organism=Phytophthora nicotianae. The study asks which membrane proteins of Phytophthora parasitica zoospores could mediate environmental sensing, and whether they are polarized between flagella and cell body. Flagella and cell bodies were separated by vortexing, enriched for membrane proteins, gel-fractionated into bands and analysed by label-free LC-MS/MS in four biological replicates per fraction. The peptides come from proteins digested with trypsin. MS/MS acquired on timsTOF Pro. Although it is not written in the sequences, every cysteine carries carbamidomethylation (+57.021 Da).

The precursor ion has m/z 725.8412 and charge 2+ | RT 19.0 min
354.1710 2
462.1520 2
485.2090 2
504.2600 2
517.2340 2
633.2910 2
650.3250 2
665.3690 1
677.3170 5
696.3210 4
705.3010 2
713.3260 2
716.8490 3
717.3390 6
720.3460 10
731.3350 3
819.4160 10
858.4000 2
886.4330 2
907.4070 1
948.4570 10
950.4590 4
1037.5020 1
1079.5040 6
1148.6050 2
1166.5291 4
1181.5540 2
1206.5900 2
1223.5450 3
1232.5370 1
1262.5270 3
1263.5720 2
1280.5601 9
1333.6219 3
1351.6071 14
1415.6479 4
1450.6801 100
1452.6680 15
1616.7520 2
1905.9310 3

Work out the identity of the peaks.
354.1710  b5-H2O
485.2090  b6-H2O
504.2600  y4
713.3260  b8-H2O
716.8490  precursor-H2O 2+
717.3390  precursor-NH3 2+
720.3460  y6
731.3350  b8
819.4160  y7
948.4570  y8
1079.5040  y9
1166.5291  y10
1223.5450  y11
1280.5601  y12
1351.6071  y13
1450.6801  precursor

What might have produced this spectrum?
VAGGSMEVSEDELK
Estimated probability: 99%
Lower-ranked matches: n/a

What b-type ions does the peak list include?
b8.

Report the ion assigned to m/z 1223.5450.
Assignment for m/z 1223.5450: y11, i.e. the last 11 residues (GSMEVSEDELK), charge 1+.

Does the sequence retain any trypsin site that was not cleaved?
None present.